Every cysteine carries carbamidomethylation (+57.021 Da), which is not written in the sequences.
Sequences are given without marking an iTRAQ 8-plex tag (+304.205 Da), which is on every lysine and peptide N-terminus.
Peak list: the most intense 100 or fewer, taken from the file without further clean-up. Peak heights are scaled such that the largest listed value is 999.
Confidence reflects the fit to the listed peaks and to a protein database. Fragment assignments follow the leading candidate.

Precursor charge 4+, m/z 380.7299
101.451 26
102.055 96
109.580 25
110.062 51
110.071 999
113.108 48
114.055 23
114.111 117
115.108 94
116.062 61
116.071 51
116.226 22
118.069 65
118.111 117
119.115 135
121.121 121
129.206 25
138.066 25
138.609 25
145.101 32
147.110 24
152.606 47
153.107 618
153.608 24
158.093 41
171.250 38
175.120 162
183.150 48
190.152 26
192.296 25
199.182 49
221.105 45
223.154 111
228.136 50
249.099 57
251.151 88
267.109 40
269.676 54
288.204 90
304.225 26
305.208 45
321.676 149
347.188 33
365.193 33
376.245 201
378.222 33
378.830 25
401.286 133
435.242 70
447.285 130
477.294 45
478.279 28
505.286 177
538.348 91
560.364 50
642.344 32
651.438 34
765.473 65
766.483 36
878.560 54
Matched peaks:
  175.120 y1+ +R
  288.204 y2+ +L
  401.286 y3+ +L
  538.348 y4+ +H
  269.676 y4++
  651.438 y5+ +I
  765.473 y6+ +N
  878.560 y7+ +I
  376.245 b1+ +A
  505.286 b2+ +E
  642.344 b3+ +H
  321.676 b3++
  378.222 b4++ +I
  435.242 b5++ +N
  158.093 y1-NH3+
  477.294 a2+
  223.154 HI-CO internal
  228.136 IN internal
  249.099 EH-H2O internal
  251.151 HI internal
  267.109 EH internal
  365.193 HIN internal
  478.279 HINI internal
  102.055 E immonium
  110.071 H immonium
  113.108 reporter
  114.111 reporter
  115.108 reporter
  118.111 reporter
  119.115 reporter
  121.121 reporter
  766.483 y6+ isotope
Interpretation: AEHINIHLLR - 0.99
Mods: only the fixed ones; Molecular formula: C61[13C]7H114N21[15N]O17; Calculated monoisotopic mass: 1518.8937 Da; Error: -2.1 ppm; Observed mass: 1518.890 Da; Order not shown by the fragments: none

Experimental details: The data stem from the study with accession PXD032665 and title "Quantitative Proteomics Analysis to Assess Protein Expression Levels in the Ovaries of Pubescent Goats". Sample from Capra hircus. Recorded for this sample: strain: Anhui white goat; material: ovary; itraq mix: prepubertal and pubertal ovaries. Digestion: trypsin. Recorded on Q Exactive HF.